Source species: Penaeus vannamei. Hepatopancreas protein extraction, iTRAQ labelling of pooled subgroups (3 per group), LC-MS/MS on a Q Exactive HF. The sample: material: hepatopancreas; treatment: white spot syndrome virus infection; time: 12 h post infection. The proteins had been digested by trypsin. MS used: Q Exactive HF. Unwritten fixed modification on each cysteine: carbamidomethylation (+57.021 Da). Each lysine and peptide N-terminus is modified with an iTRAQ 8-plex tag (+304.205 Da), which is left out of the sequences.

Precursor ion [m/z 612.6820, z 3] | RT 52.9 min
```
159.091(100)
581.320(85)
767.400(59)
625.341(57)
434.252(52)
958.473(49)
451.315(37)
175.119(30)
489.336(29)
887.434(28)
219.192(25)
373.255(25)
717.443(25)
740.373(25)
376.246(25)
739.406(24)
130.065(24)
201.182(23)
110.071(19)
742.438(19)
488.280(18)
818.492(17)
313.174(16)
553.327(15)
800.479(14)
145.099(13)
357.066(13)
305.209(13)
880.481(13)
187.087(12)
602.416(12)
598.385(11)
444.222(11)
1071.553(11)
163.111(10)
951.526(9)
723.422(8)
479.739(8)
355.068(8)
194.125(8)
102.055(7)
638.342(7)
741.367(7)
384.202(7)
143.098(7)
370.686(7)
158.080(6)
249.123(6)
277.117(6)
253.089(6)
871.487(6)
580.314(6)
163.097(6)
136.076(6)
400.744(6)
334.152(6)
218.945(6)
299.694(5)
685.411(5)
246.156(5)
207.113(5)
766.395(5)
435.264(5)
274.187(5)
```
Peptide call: AILDTFEGSFK
ID confidence: 99%
Runners-up: -
Calculated mass: 1835.0290 Da
Share of listed intensity explained: 19%
Backbone bonds with an ion: 10 of 10
Source protein: Semaphorin-1A (C7M84_015320, A0A3R7NTY2)
Protein positions: 393-403
Organism: Penaeus vannamei
Residues whose order the peaks leave open: none
Peak labels: 102.055 immonium E, 299.694 y2^2, 376.246 b1, 451.315 y1, 489.336 b2, 598.385 y2, 602.416 b3, 685.411 y3, 717.443 b4, 742.438 y4, 800.479 b5-18, 818.492 b5, 871.487 y5
Probable co-eluting peptide: EFWIAFDHDVVR [z=3] - 175.119 y1, 274.187 y2, 373.255 y3, 488.280 y4, 581.320 b2, 625.341 y5, 767.400 b3, 880.481 b4, 887.434 y7, 951.526 b5, 958.473 y8, 1071.553 y9